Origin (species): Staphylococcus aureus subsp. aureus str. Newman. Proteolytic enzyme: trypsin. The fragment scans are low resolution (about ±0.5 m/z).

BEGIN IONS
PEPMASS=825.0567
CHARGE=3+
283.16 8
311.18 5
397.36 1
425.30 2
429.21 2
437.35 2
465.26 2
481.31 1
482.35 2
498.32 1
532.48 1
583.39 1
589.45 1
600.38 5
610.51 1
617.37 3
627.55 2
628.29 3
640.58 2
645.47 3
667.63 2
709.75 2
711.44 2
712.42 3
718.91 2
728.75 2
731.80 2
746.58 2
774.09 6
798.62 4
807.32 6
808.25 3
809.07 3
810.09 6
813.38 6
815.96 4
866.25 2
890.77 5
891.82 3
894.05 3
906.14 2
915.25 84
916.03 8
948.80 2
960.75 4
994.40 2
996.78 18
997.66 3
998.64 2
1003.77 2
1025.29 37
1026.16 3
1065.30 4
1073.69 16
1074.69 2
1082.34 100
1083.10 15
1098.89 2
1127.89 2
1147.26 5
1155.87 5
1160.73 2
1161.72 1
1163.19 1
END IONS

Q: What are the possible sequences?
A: YFNGYPLIEEEDIYSQDHLK
Est. probability: 0.99

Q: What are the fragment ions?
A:
  311.18 b_2
  628.29 b_5-NH3
  645.47 b_5
  810.09 y_13^2+
  890.77 y_7
  891.82 y_7 M+1
  915.25 y_15^2+
  996.78 y_16^2+
  1025.29 y_17^2+
  1082.34 y_18^2+

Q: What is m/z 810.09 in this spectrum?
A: Identity of m/z 810.09: y_13^2+ - the last 13 residues (IEEEDIYSQDHLK), charge 2+.